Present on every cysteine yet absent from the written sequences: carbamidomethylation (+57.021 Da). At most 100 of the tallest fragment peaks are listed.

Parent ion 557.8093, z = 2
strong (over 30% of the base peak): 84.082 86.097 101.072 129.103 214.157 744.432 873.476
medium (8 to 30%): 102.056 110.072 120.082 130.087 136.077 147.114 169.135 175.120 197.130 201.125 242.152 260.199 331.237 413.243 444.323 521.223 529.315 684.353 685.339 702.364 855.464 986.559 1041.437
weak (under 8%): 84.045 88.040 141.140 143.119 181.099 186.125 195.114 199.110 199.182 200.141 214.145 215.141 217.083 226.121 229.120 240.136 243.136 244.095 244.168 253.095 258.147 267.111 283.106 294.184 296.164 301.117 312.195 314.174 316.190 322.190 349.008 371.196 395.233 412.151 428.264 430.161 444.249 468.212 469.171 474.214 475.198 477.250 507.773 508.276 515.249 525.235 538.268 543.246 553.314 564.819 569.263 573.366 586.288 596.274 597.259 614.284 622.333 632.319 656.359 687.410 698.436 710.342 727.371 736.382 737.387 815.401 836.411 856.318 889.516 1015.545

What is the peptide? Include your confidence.
- [Acetyl]-AKEGLNAELK [confident]

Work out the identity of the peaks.
147.114 -> y1; 260.199 -> y2; 687.410 -> y6; 744.432 -> y7; 873.476 -> y8; 242.152 -> b2; 371.196 -> b3; 129.103 -> y1-H2O; 130.087 -> y1-NH3; 855.464 -> y8-H2O; 214.157 -> a2; 296.164 -> int AEL-H2O; 314.174 -> int AEL; 84.045 -> imm E-H2O; 84.082 -> imm K-NH3; 86.097 -> imm L/I; 102.056 -> imm E

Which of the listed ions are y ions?
y1, y2, y6, y7 and y8.

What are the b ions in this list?
b2 and b3.